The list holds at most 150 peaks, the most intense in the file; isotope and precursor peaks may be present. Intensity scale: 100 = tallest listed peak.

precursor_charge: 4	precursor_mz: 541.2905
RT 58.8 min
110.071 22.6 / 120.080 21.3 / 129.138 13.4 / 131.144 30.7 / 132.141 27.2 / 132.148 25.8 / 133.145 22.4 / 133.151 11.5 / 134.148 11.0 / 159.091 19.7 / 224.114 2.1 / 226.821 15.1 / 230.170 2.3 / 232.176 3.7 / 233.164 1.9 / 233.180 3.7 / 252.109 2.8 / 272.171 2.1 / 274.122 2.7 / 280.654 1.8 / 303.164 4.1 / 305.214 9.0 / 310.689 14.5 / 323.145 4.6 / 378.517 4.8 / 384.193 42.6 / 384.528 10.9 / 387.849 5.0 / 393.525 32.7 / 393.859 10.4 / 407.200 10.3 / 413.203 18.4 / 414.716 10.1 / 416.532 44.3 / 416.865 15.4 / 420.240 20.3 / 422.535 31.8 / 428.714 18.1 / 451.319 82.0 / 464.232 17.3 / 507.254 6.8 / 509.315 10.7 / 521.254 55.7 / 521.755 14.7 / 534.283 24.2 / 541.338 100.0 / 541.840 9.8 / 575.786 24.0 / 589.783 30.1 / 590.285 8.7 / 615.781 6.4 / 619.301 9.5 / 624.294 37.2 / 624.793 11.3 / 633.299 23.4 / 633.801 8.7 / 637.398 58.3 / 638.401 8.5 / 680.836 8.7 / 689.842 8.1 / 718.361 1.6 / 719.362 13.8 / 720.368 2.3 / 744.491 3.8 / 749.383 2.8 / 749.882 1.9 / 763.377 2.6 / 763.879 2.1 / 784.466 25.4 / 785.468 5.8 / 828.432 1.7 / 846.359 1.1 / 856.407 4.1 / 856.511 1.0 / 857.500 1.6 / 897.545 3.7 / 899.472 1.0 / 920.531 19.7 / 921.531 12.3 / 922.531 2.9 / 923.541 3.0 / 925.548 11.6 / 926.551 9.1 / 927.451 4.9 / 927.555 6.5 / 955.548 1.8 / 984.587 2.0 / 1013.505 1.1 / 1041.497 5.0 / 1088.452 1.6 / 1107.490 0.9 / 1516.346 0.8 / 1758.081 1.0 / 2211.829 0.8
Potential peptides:
1. (+304.21)-N(+0.98)NAGGHANHSLFWK(+304.21) | very high
Theoretical neutral mass: 2161.1314 Da | Cleavages seen: 11 of 13 | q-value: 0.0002 | Stretches of unproven order: A3-G5
Marked peaks: 451.319 (y1+); 637.398 (y2+); 784.466 (y3+); 897.545 (y4+); 984.587 (y5+); 420.240 (b1+); 534.283 (b2+); 719.362 (b5+); 428.714 (b6++); 927.451 (b7+); 464.232 (b7++); 1041.497 (b8+); 521.254 (b8++); 589.783 (b9++); 393.525 (b9+++); 633.299 (b10++); 422.535 (b10+++); 689.842 (b11++); 763.377 (b12++); 310.689 (y2-NH3++); 624.294 (b10-H2O++); 680.836 (b11-H2O++); 1013.505 (a8+); 224.114 (int. NH-CO); 252.109 (int. NH); 323.145 (int. HAN); 110.071 (imm(H)); 120.080 (imm(F)); 159.091 (imm(W)); 305.214 (intact tag); 129.138 (tag reporter); 131.144 (tag reporter); 132.141 (tag reporter); 132.148 (tag reporter); 133.145 (tag reporter); 133.151 (tag reporter); 134.148 (tag reporter); 393.859 (b9+++ 13C); 521.755 (b8++ 13C); 590.285 (b9++ 13C); 624.793 (b10-H2O++ 13C); 633.801 (b10++ 13C); 638.401 (y2+ 13C); 720.368 (b5+ 13C); 763.879 (b12++ 13C); 785.468 (y3+ 13C)

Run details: Cleaved with trypsin. Spectra were acquired on Orbitrap Fusion Lumos.